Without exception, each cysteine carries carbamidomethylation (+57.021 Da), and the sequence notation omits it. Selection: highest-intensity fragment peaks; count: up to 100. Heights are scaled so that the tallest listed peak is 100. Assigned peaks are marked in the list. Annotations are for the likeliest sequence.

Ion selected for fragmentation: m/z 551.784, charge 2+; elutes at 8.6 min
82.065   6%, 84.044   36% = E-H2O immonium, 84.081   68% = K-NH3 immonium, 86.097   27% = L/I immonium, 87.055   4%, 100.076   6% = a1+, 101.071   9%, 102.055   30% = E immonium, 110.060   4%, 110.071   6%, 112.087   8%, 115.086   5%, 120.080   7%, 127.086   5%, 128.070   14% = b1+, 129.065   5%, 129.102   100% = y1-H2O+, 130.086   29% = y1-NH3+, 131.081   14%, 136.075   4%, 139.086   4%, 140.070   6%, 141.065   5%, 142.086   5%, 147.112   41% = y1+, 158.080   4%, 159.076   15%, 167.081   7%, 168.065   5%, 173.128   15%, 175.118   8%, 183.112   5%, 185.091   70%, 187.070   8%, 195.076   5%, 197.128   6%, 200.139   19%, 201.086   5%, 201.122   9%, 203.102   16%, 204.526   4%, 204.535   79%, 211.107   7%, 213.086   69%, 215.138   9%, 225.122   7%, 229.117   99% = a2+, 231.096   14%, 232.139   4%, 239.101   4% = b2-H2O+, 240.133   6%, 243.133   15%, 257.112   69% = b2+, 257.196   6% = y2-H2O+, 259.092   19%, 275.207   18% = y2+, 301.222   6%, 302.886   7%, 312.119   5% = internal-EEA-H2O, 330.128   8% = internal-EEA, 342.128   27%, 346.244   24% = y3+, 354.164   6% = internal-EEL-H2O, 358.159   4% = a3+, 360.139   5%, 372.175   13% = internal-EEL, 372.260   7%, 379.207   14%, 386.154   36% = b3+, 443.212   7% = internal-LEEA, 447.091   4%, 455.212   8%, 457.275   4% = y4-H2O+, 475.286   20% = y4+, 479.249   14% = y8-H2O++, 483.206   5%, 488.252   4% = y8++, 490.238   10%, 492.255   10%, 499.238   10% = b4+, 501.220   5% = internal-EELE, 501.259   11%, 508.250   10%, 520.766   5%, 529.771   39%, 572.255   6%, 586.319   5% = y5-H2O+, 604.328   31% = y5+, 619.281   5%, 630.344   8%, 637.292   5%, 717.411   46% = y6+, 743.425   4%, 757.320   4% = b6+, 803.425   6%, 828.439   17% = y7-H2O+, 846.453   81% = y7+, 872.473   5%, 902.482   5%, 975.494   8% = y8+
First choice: (+26)-TEELEEAKK
Match probability: 0.85
Monoisotopic mass: 1101.5554 Da
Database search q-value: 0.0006
Measured neutral mass: 1101.553 Da
Order taken from the database: none

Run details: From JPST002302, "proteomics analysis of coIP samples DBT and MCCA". Material from Mus musculus was analysed. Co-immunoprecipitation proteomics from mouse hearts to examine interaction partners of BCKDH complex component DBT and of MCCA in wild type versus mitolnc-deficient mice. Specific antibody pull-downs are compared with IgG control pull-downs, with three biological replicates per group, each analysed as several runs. The sample: genotype: wild type; treatment: anti-DBT antibody pull-down. Enzymatic digestion was performed using trypsin. The measurements used Q Exactive as the mass spectrometer and HCD for fragmentation.